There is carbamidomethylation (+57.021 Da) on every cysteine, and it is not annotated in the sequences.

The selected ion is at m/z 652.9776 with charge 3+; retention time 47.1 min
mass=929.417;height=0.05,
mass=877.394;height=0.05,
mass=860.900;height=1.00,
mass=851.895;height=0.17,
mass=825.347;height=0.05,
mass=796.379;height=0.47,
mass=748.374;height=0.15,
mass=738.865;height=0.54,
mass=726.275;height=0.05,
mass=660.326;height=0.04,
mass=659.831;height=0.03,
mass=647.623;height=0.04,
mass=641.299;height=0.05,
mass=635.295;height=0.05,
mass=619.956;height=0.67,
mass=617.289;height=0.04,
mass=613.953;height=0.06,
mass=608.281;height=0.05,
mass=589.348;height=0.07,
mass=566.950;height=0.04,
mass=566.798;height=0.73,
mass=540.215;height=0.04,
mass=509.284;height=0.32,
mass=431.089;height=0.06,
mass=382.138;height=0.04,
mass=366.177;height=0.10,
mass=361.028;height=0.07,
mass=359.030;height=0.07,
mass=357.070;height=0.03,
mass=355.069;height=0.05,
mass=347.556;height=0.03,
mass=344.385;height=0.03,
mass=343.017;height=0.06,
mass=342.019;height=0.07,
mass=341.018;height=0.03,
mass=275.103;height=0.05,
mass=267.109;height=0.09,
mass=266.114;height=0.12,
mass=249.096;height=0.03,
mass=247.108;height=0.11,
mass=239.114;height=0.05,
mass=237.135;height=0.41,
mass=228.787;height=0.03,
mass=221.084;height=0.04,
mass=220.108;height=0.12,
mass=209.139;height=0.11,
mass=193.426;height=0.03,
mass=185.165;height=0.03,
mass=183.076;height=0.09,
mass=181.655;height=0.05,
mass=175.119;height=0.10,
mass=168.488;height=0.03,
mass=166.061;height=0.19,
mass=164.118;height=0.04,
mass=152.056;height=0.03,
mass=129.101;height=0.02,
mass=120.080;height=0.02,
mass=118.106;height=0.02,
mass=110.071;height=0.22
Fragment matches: {"110.071": "Imm-H", "120.080": "Imm-F", "175.119": "y1", "209.139": "a2", "237.135": "b2", "239.114": "int HE-CO", "249.096": "int HE-H2O", "267.109": "int HE", "366.177": "b3", "382.138": "int HED", "509.284": "y8++", "566.798": "y9++", "619.956": "y16+++", "659.831": "y11++", "738.865": "y13++", "748.374": "y6", "796.379": "y14++", "825.347": "b8", "851.895": "y15-H2O++", "860.900": "y15++"}
Likeliest peptide: VHEDGTADDRLPNQSFR (99%)
Molecular formula: C81H125N27O30; Calculated mass: 1955.9086 Da; Precursor mass error: +1.2 ppm

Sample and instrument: Organism(s): Mycobacterium tuberculosis H37Rv. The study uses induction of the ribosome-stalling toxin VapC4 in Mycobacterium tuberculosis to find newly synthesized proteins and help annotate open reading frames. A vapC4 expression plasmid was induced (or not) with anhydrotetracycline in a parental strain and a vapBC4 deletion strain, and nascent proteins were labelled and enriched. Digested with trypsin. Mass spectrometer used: Orbitrap Eclipse.